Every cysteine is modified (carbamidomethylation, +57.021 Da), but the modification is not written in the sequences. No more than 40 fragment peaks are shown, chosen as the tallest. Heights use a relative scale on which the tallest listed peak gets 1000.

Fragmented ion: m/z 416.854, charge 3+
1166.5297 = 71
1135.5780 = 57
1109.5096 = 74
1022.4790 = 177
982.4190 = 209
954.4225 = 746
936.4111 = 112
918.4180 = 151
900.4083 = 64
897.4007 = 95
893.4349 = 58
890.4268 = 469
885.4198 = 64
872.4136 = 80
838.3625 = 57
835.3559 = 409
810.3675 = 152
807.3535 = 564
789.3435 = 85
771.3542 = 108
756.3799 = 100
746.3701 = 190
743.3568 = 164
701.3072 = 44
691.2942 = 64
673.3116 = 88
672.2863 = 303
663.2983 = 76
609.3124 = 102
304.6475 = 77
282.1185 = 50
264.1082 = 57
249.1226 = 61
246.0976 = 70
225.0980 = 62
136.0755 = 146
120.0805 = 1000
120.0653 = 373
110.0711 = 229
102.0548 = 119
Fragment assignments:
| m/z | ion |
|---|---|
| 120.0805 | imm. F |
| 954.4225 | a8 |
| 807.3535 | a7 |
| 835.3559 | b7 |
| 120.0653 | y1 |
| 672.2863 | b6 |
| 110.0711 | imm. H |
| 982.4190 | b8 |
| 918.4180 | b8-CH4SO |
| 136.0755 | imm. Y |
| 102.0548 | y1-H2O |
| 771.3542 | b7-CH4SO |
| 225.0980 | int. SH |
| 249.1226 | y2-H2O |
| 264.1082 | b3-H2O |
| 282.1185 | b3 |
Call: GSHSM[+15.9949]RYFFT (99%)
Modified residues: oxidation on M5 | Elemental formula: C56H77N15O16S | Share of listed intensity explained: 64% | Source protein: HLA class I histocompatibility antigen, A alpha chain (HLA-A, P04439) | Protein positions: 25-34

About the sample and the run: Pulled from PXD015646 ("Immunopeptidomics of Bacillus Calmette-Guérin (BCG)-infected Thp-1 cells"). The sample: organism: Homo sapiens infected with Mycobacterium bovis BCG; strain: THP-1; material: macrophage-like cells (PMA-differentiated); treatment: infection with BCG-GFP; extract: HLA class I-bound peptides (W6/32 immunoprecipitation); fraction: pooled odd HPLC fractions. Take into account that no protease digestion was applied to these peptides. Instrument = Orbitrap Fusion Lumos.